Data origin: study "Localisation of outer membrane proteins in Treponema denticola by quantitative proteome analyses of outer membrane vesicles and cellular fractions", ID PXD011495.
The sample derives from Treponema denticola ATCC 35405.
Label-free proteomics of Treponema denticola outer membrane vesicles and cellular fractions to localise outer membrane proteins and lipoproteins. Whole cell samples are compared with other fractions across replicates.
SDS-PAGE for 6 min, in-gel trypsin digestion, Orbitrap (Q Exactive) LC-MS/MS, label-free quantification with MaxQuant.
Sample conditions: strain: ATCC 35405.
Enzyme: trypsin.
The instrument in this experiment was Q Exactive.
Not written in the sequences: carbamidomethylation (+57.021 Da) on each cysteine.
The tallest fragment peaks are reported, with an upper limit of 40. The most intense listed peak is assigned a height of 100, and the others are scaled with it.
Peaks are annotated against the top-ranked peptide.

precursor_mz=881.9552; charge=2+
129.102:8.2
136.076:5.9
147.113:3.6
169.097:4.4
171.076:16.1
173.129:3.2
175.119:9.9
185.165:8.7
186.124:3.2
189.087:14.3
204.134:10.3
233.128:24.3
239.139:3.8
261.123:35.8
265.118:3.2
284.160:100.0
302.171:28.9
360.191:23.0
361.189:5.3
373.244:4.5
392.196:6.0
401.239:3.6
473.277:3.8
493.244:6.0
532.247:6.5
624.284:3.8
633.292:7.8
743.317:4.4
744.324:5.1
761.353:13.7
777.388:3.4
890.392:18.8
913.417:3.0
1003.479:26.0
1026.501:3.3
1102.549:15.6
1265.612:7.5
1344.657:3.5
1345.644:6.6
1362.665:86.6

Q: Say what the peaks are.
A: 175.119 (y1) | 532.247 (y5) | 633.292 (y6) | 761.353 (y7) | 890.392 (y8) | 1003.479 (y9) | 1102.549 (y10) | 1265.612 (y11) | 1362.665 (y12) | 189.087 (b2) | 302.171 (b3) | 401.239 (b4) | 744.324 (y7-NH3) | 1344.657 (y12-H2O) | 1345.644 (y12-NH3) | 171.076 (b2-H2O) | 284.160 (b3-H2O) | 373.244 (a4) | 233.128 (int(PY-CO)) | 261.123 (int(PY)) | 360.191 (int(VPY)) | 473.277 (int(LVPY)) | 136.076 (immonium Y)

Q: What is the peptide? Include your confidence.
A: STLVPYVIEQTGNGER - 99%